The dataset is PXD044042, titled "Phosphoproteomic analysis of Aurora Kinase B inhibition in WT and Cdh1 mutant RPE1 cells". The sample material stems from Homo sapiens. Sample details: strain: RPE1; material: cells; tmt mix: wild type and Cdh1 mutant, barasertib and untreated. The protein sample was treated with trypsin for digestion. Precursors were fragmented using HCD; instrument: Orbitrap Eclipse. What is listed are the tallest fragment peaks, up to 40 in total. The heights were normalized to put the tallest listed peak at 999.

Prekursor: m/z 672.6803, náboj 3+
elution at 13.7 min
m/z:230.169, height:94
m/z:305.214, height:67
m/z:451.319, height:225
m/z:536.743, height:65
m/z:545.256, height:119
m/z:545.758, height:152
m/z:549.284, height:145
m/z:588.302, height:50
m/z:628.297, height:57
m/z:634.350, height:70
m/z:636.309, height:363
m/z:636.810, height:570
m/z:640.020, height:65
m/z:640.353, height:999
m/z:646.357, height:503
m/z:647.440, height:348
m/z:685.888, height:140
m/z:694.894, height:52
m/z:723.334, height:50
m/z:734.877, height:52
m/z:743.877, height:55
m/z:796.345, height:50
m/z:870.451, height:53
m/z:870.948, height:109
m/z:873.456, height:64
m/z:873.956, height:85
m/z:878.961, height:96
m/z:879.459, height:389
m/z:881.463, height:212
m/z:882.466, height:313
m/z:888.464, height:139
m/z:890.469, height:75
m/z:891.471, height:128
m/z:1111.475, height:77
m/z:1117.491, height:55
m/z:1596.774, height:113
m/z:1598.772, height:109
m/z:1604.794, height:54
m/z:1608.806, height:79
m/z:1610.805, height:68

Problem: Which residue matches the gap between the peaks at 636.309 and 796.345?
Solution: Gap: 160.036 | Match: cysteine (C) with carbamidomethylation | Residue mass: 160.031

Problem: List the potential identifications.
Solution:
  (+304.21)-EDSC(+57.02)HRLS(+79.97)PVK(+304.21)	98%

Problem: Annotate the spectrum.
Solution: 305.21: tag ion | 451.32: y1 | 536.74: b6-NH3++ | 545.26: b6++ | 545.76: b6++ isotope | 549.28: b2 | 636.31: b3 | 640.02: parent-H3PO4+++ | 647.44: y3 | 796.35: b4

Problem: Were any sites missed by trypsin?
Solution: It contains 1, located after R6.

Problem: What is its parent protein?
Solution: Leucine-rich repeat and calponin homology domain-containing protein 1 (LRCH1, Q9Y2L9), residues 363 to 373.

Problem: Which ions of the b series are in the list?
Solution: b2, b3, b4 and b6.

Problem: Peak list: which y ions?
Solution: y1 and y3.